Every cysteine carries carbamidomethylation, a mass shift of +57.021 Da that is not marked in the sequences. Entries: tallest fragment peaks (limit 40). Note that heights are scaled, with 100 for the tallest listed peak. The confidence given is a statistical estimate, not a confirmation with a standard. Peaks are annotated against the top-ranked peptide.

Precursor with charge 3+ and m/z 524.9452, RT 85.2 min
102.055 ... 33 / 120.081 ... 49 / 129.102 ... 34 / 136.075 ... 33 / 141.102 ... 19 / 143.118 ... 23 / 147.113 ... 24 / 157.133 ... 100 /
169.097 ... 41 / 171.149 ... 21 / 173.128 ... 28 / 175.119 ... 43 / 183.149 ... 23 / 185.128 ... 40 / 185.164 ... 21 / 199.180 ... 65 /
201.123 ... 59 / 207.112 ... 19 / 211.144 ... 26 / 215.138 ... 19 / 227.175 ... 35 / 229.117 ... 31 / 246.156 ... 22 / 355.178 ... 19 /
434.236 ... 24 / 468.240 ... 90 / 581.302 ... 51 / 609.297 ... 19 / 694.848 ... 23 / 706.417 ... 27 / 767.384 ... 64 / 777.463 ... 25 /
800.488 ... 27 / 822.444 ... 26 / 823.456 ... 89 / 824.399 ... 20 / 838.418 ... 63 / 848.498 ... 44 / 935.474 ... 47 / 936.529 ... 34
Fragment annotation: 102.055 [imm(E)]; 120.081 [imm(F)]; 157.133 [a2]; 175.119 [y1]; 185.128 [b2]; 694.848 [y12^2]
Likeliest peptide: AIVDGLM(ox)EHGVFIR - 0.60

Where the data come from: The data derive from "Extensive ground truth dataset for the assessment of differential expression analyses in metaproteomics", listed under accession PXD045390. The protease here was trypsin. The peptide ions were fragmented by HCD; the mass spectrometer was Orbitrap Exploris 480.